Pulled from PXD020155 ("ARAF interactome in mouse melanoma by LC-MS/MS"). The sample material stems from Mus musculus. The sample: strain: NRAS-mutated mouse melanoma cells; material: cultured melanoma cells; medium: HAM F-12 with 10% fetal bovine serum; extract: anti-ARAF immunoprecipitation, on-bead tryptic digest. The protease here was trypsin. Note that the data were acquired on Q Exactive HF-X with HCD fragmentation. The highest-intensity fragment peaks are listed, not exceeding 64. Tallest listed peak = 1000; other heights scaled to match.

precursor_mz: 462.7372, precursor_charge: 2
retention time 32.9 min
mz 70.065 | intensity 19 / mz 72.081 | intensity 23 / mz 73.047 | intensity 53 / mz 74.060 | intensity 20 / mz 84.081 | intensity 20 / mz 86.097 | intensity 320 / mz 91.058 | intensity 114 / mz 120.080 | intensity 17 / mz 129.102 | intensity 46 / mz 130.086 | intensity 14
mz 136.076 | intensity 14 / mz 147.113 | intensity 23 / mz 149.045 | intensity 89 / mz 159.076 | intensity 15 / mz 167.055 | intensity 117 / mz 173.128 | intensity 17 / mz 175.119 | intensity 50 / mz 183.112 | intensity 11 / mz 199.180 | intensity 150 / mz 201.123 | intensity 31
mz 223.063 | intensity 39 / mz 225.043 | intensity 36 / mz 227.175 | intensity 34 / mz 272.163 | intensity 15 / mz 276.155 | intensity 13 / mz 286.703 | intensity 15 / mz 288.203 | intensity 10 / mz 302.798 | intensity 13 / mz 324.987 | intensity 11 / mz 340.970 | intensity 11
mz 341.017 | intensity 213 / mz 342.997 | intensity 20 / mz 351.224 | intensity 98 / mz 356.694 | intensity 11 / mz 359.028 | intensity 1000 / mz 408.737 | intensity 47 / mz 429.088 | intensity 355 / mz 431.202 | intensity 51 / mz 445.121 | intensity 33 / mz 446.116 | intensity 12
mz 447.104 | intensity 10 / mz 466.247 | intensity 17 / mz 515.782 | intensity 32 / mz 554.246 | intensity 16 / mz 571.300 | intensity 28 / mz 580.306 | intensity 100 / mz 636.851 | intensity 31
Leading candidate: TGLVYDEK - highly likely
Modifications: none | Molecular formula: C41H65N9O15 | Calculated monoisotopic mass: 923.4600 Da | Precursor error: -0.2 ppm | Share of listed intensity explained: 16% | Bond coverage: 5 of 7 | Protein: Protein deacetylase HDAC6 (Hdac6, Q9Z2V5) | Species: Mus musculus
Assigned peaks:
m/z 147.113: y1
m/z 276.155: y2
m/z 554.246: y4
m/z 159.076: b2
m/z 272.163: b3
m/z 129.102: y1-H2O
m/z 130.086: y1-NH3
m/z 74.060: a1
m/z 72.081: immonium V
m/z 84.081: immonium K-NH3
m/z 86.097: immonium L/I
m/z 136.076: immonium Y